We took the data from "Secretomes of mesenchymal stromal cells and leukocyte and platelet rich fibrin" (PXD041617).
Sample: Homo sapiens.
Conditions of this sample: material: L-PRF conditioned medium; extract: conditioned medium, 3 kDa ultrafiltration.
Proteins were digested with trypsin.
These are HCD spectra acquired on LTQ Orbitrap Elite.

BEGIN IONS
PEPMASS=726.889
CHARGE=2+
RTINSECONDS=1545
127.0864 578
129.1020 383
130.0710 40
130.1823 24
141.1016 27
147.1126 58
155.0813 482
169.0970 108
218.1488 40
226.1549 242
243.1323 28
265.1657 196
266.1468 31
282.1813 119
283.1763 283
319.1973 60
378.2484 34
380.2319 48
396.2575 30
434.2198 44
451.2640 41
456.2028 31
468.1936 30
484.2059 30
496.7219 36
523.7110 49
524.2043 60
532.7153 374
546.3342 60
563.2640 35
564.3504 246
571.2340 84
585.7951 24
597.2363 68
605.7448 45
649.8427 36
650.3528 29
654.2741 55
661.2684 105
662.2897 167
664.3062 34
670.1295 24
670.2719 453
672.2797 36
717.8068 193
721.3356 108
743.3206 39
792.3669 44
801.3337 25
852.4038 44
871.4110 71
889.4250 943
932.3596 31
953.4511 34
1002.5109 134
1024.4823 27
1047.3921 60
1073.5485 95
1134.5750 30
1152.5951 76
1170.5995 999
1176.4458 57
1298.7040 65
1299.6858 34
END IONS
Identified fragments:
* 147.1126 = y1+ +K
* 218.1488 = y2+ +A
* 319.1973 = y3+ +T
* 434.2198 = y4+ +D
* 563.2640 = y5+ +E
* 664.3062 = y6+ +T
* 721.3356 = y7+ +G
* 792.3669 = y8+ +A
* 889.4250 = y9+ +P
* 1002.5109 = y10+ +L
* 1073.5485 = y11+ +A
* 1170.5995 = y12+ +P
* 585.7951 = y12++
* 1298.7040 = y13+ +K
* 649.8427 = y13++
* 155.0813 = b2+ +GP
* 283.1763 = b3+ +K
* 380.2319 = b4+ +P
* 451.2640 = b5+ +A
* 564.3504 = b6+ +L
* 1134.5750 = b12+
* 129.1020 = y1-H2O+
* 871.4110 = y9-H2O+
* 1152.5951 = y12-H2O+
* 265.1657 = b3-H2O+
* 266.1468 = b3-NH3+
* 546.3342 = b6-H2O+
* 127.0864 = a2+
* 141.1016 = int(PA-CO)
* 169.0970 = int(PA)
* 226.1549 = int(PK)
* 282.1813 = int(PAL)
* 571.2340 = int(PAGTED)
Best hit: GPKPALPAGTEDTAK, confident, 99%
Mods: none; Formula: C63H105N17O22; Theoretical neutral mass: 1451.7620 Da; Intensity explained: 72%; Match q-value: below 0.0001; Neutral mass: 1451.763 Da; Peptide ends: one end was not made by the enzyme